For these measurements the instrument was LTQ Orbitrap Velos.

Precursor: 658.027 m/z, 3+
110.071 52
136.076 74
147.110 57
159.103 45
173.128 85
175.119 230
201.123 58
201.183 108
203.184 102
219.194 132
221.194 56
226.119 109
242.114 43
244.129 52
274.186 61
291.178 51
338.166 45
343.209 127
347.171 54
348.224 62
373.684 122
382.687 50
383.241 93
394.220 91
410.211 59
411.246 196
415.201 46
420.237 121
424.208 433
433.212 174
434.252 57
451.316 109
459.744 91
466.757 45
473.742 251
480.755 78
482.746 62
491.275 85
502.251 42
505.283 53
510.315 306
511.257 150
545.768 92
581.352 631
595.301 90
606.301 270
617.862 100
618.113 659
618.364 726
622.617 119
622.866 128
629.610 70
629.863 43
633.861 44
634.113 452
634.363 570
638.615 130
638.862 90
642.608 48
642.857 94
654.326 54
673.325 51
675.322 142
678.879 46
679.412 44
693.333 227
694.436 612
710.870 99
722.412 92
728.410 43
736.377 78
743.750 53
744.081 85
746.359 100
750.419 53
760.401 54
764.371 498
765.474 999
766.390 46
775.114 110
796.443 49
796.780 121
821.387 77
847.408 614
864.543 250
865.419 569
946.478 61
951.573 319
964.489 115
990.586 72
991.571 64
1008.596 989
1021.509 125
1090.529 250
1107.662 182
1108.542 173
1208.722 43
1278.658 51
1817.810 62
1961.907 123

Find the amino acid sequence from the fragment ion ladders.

Precursor neutral mass is 1971.059 Da (m/z 658.027, charge state 3+).

From a start of water plus a proton (19.018), the y ions read from the C-terminal end:
y1 175.119: +156.101 = R
y2 274.186: +99.067 = V
y3 411.246: +137.060 = H
y4 510.315: +99.069 = V
y5 581.352: +71.037 = A
y6 694.436: +113.084 = L/I
y7 765.474: +71.038 = A
y8 864.543: +99.069 = V
y9 951.573: +87.030 = S
y10 1008.596: +57.023 = G
y11 1107.662: +99.066 = V
y12 1208.722: +101.060 = T
Last y ion to whole peptide (MH+): 763.34 = a gap, left open

b fragments, read from the N-terminus, starting with one proton (1.007):
b1 420.237: +419.230 = D with the terminal +304.21
b2 491.275: +71.038 = A
b3 606.301: +115.026 = D
b4 693.333: +87.032 = S
b5 764.371: +71.038 = A
b6 865.419: +101.048 = T
b7 964.489: +99.070 = V
b8 1021.509: +57.020 = G
b9 1108.542: +87.033 = S
b11 1278.658: +170.116 = a mass that would fit A + V, or G + L/I

With a calculated mass of 1971.069 Da, [+304.2054]-DADSATVGSVALAVHVR is the matched peptide. Telling L from I takes more than these masses.

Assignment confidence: very strong
Annotation: 110.07 immonium H | 173.13 internal-TV-CO | 175.12 y(1) | 201.12 internal-TV | 226.12 internal-VGS-H2O | 244.13 internal-VGS | 274.19 y(2) | 291.18 y(5) 2+ | 383.24 y(7) 2+ | 394.22 y(3)-NH3 | 411.25 y(3) | 420.24 b(1) | 491.28 b(2) | 510.32 y(4) | 581.35 y(5) | 606.30 b(3) | 675.32 b(4)-H2O | 693.33 b(4) | 694.44 y(6) | 736.38 a(5) | 746.36 b(5)-H2O | 764.37 b(5) | 765.47 y(7) | 847.41 b(6)-H2O | 864.54 y(8) | 865.42 b(6) | 946.48 b(7)-H2O | 951.57 y(9) | 964.49 b(7) | 990.59 y(10)-H2O | 991.57 y(10)-NH3 | 1008.60 y(10) | 1021.51 b(8) | 1090.53 b(9)-H2O | 1107.66 y(11) | 1108.54 b(9) | 1208.72 y(12) | 1278.66 b(11)